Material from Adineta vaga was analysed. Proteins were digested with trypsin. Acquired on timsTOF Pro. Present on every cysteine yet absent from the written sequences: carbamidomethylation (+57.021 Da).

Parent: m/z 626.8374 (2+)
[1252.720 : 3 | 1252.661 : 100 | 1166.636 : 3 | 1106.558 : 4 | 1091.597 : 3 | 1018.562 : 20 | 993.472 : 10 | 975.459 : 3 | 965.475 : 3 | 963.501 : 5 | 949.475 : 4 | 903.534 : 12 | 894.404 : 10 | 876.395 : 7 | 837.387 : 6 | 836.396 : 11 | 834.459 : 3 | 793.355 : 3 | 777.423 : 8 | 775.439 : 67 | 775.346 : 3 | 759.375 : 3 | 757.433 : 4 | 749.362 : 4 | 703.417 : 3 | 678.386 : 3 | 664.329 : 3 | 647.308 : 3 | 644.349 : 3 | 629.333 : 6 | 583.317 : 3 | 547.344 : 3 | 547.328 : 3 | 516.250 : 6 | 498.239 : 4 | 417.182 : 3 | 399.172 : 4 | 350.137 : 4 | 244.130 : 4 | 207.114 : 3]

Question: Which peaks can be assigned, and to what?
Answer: a2 = 207.114 | int. DK = 244.130 | b3 = 350.137 | int. PMST = 417.182 | int. PMSTV = 516.250 | y5 = 547.344 | y10^2 = 583.317 | int. PMSTVL = 629.333 | y6 = 678.386 | y7-H2O = 757.433 | b7-H2O = 775.346 | y7 = 775.439 | b7 = 793.355 | b8-H2O = 876.395 | b8 = 894.404 | y8 = 903.534 | a9 = 965.475 | b9-H2O = 975.459 | b9 = 993.472 | y9 = 1018.562 | b10 = 1106.558 | prec = 1252.661

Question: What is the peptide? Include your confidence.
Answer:
1) SFDKPMSTVLK - 0.99
Probably co-isolated: YKEMGVIVMGK (2+), giving y5 = 547.328 | y7 = 703.417 | y8 = 834.459 | y9 = 963.501 | y10 = 1091.597